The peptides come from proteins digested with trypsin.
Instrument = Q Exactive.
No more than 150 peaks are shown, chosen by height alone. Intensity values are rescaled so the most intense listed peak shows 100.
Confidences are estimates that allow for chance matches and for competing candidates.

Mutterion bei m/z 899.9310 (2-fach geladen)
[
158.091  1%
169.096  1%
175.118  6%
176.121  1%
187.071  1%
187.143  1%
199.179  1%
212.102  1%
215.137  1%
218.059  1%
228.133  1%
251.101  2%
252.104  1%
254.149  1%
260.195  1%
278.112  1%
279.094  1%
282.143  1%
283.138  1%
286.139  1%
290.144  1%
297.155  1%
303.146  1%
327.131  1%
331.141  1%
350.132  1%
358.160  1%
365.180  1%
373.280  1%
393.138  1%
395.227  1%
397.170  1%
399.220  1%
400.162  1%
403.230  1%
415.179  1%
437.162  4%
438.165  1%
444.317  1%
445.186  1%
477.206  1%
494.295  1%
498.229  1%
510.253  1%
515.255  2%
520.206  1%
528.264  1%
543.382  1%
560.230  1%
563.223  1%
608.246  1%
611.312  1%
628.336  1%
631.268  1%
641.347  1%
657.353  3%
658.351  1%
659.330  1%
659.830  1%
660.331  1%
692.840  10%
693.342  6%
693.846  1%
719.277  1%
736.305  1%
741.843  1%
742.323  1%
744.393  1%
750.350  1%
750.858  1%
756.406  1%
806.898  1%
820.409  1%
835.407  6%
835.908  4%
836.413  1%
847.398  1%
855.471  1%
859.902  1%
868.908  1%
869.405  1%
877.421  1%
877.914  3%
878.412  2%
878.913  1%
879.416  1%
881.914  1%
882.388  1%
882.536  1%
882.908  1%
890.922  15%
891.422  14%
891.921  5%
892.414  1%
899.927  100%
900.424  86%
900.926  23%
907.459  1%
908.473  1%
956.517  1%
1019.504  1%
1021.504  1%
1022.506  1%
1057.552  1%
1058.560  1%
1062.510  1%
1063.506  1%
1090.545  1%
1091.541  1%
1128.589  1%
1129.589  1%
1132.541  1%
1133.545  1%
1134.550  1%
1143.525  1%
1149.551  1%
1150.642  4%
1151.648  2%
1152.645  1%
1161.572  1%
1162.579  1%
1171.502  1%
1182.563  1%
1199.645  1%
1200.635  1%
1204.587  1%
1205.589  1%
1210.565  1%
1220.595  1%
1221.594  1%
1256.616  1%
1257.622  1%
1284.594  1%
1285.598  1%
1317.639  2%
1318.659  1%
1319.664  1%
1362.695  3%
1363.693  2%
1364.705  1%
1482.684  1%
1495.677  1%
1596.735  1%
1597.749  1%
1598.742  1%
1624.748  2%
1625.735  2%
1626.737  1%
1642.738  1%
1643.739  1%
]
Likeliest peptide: EGLDYAATTVQLPGGER and a sodium ion in place of a proton (+21.982 Da), position not fixed by the fragments 0.90
Peaks accounted for: 175.118 y1, 515.255 y5, 628.336 y6, 756.406 y7, 855.471 y8, 956.517 y9, 1057.552 y10, 1128.589 y11, 1199.645 y12, 1362.695 y13, 750.350 y14++, 806.898 y15++, 835.407 y16++, 187.071 b2, 437.162 b4, 1171.502 b11, 1284.594 b12, 1495.677 b15, 1624.748 b16, 158.091 y1-NH3, 498.229 y5-NH3, 611.312 y6-NH3, 1482.684 y14-NH3, 741.843 y14-NH3++, 282.143 b3-H2O, 1143.525 a11, 1596.735 a16, 890.922 prec-H2O++, 899.927 prec++, 212.102 PGG internal, 228.133 VQ internal, 251.101 LD[Cation:Na] internal, 176.121 y1 isotope, 252.104 LD[Cation:Na] internal isotope, 438.165 b4 isotope, 750.858 y14++ isotope, 835.908 y16++ isotope, 836.413 y16++ 2nd isotope, 891.422 prec-H2O++ isotope, 891.921 prec-H2O++ 2nd isotope, 900.424 prec++ isotope, 900.926 prec++ 2nd isotope, 1058.560 y10 isotope, 1129.589 y11 isotope, 1285.598 b12 isotope, 1363.693 y13 isotope, 1364.705 y13 2nd isotope, 1597.749 a16 isotope, 1598.742 a16 2nd isotope